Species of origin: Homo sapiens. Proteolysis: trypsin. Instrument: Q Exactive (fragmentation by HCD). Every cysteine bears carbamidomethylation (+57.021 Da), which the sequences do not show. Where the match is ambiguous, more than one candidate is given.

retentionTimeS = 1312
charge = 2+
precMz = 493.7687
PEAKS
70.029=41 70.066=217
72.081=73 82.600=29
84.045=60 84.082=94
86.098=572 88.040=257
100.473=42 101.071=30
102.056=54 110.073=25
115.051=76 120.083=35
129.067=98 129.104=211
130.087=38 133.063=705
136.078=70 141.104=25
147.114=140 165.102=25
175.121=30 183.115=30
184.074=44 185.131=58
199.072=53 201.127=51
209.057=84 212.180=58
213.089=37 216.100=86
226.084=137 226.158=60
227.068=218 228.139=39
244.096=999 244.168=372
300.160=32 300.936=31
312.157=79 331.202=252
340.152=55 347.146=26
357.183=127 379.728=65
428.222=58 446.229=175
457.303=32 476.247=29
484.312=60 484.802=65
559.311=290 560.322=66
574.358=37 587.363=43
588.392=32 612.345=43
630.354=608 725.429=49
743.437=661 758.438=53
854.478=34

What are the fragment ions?
70.066 → Imm-P
84.045 → Imm-Q-17
84.082 → Imm-K-17
86.098 → Imm-L/I
88.040 → a1
101.071 → Imm-Q
129.104 → y1-18
130.087 → y1-17
147.114 → y1
185.131 → int. LA
216.100 → a2
226.084 → b2-18
226.158 → y2-18
227.068 → b2-17
244.096 → b2
244.168 → y2
300.160 → int. ALD
331.202 → y3
340.152 → b3-17
357.183 → b3
428.222 → b4
446.229 → y4
559.311 → y5
612.345 → y6-18
630.354 → y6
725.429 → y7-18
743.437 → y7
854.478 → y8-17

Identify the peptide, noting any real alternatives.
DQLALDSPK
Confidence in the match: 99%
Next best: n/a

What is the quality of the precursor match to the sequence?
The calculated m/z is 493.7613, so the error is +15.0 ppm.

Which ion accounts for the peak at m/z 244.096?
It is b2 at m/z 244.096: the first 2 residues (DQ), charge 1+.

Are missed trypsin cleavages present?
Missed sites: 0.

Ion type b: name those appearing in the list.
b2, b3 and b4.